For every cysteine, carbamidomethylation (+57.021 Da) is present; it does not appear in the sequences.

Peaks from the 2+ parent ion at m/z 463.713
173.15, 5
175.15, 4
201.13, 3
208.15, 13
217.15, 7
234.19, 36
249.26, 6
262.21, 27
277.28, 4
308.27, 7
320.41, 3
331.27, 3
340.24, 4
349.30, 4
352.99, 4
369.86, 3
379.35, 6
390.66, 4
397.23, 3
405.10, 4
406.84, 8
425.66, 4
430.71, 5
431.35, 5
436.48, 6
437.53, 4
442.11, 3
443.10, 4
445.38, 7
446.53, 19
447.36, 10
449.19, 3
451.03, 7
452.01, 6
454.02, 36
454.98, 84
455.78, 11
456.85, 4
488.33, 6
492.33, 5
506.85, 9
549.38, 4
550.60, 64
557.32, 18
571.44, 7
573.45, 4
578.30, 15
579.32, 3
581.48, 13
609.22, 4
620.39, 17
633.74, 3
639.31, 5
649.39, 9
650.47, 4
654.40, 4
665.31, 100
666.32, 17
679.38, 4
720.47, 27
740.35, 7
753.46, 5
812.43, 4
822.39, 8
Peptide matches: {"NFSMWNK": "98%"}
PTMs: none; Calculated mass: 925.4116 Da; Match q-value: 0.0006; Source protein: calcium/calmodulin-dependent protein kinase (A0A8W8ID93); Location: 311-317; Taxon: Magallana gigas
Ion assignments: {"y4": 578.30, "y5 +S": 665.31, "y6 +F": 812.43, "b2 +NF": 262.21, "b3 +S": 349.30, "b5 +MW": 666.32, "b3-H2O": 331.27, "a2": 234.19, "precursor-H2O++": 454.98, "y4 isotope": 579.32}

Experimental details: The specimen is from Magallana gigas. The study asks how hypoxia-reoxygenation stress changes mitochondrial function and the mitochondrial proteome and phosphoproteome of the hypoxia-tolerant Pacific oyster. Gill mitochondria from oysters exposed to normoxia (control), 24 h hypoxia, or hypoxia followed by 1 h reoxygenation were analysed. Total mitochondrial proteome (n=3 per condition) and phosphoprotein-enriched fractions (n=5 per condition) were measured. Recorded for this sample: material: gill mitochondria; extract: phosphoprotein-enriched mitochondrial proteins. The protease here was trypsin. The peptide ions were fragmented by CID. Fragments were measured at unit resolution, so match them within 0.5 m/z.